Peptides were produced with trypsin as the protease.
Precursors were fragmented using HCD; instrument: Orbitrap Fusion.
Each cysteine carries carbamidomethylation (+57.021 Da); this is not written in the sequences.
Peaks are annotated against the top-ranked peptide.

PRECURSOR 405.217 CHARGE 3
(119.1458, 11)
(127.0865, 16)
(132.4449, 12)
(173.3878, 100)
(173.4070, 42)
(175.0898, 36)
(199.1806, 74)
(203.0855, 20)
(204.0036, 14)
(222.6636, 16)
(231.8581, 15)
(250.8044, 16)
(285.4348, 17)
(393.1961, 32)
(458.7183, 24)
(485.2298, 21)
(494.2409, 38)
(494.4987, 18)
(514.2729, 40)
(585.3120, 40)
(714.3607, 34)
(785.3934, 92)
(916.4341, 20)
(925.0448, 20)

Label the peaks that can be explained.
* 785.3934 = y7
* 199.1806 = a2
* 585.3120 = y5
* 514.2729 = y4
* 494.2409 = y9²⁺
* 175.0898 = AM-CO internal
* 714.3607 = y6
* 393.1961 = y7²⁺
* 458.7183 = y8²⁺
* 485.2298 = y9-H2O²⁺
* 916.4341 = y8
* 203.0855 = AM internal

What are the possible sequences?
LLAMAEAHTTR, very high, 99%

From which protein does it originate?
Formiminotransferase-cyclodeaminase (FEAC_16140, A0A0D8FTS9), residues 189 to 199.